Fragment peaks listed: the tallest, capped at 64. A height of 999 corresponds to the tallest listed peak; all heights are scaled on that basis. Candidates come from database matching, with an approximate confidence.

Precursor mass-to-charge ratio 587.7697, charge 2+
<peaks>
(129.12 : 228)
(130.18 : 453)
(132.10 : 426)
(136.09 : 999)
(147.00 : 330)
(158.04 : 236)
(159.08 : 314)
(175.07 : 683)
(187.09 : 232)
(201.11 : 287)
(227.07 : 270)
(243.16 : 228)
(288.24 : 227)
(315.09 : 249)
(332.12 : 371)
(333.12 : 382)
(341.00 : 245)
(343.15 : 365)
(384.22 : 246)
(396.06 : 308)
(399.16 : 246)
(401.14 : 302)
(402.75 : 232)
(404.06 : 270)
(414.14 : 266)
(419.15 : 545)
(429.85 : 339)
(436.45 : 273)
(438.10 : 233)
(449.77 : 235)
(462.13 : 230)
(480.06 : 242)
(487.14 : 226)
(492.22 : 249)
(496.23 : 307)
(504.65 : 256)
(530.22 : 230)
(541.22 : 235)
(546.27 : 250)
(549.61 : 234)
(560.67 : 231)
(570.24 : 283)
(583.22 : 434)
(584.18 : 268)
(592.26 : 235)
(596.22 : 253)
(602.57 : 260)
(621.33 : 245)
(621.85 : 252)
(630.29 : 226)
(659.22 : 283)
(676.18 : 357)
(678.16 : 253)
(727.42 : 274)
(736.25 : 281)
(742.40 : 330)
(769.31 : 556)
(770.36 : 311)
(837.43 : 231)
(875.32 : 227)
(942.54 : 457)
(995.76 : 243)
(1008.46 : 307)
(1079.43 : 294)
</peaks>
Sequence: NQYWSYWK (confident)
Precursor error: +0.4 ppm | Bonds covered: 6 of 7 | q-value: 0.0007 | From protein: Sulfotransferase (Tery_2110, Q113H8)
Labelled peaks:
<peaks>
(129.12 : 228) (y1-H2O)
(130.18 : 453) (unknown)
(132.10 : 426) (unknown)
(136.09 : 999) (imm. Y)
(147.00 : 330) (y1)
(158.04 : 236) (unknown)
(159.08 : 314) (imm. W)
(175.07 : 683) (unknown)
(187.09 : 232) (unknown)
(201.11 : 287) (unknown)
(227.07 : 270) (unknown)
(243.16 : 228) (b2)
(288.24 : 227) (unknown)
(315.09 : 249) (y2-H2O)
(332.12 : 371) (unknown)
(333.12 : 382) (y2)
(341.00 : 245) (unknown)
(343.15 : 365) (unknown)
(384.22 : 246) (unknown)
(396.06 : 308) (unknown)
(399.16 : 246) (unknown)
(401.14 : 302) (unknown)
(402.75 : 232) (unknown)
(404.06 : 270) (unknown)
(414.14 : 266) (unknown)
(419.15 : 545) (unknown)
(429.85 : 339) (unknown)
(436.45 : 273) (unknown)
(438.10 : 233) (unknown)
(449.77 : 235) (unknown)
(462.13 : 230) (unknown)
(480.06 : 242) (unknown)
(487.14 : 226) (unknown)
(492.22 : 249) (unknown)
(496.23 : 307) (y3)
(504.65 : 256) (unknown)
(530.22 : 230) (unknown)
(541.22 : 235) (unknown)
(546.27 : 250) (unknown)
(549.61 : 234) (unknown)
(560.67 : 231) (unknown)
(570.24 : 283) (unknown)
(583.22 : 434) (y4)
(584.18 : 268) (unknown)
(592.26 : 235) (b4)
(596.22 : 253) (unknown)
(602.57 : 260) (unknown)
(621.33 : 245) (unknown)
(621.85 : 252) (unknown)
(630.29 : 226) (unknown)
(659.22 : 283) (unknown)
(676.18 : 357) (unknown)
(678.16 : 253) (unknown)
(727.42 : 274) (unknown)
(736.25 : 281) (unknown)
(742.40 : 330) (unknown)
(769.31 : 556) (y5)
(770.36 : 311) (y5 M+1)
(837.43 : 231) (unknown)
(875.32 : 227) (unknown)
(942.54 : 457) (unknown)
(995.76 : 243) (unknown)
(1008.46 : 307) (unknown)
(1079.43 : 294) (unknown)
</peaks>

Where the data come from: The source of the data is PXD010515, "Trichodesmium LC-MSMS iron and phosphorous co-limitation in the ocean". Sample species: Trichodesmium erythraeum IMS101. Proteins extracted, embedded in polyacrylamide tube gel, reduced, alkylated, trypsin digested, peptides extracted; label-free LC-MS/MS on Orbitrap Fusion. The sample: strain: IMS101. Digestion protease: trypsin. Run on Orbitrap Fusion. Fragment tolerance: 0.5 m/z.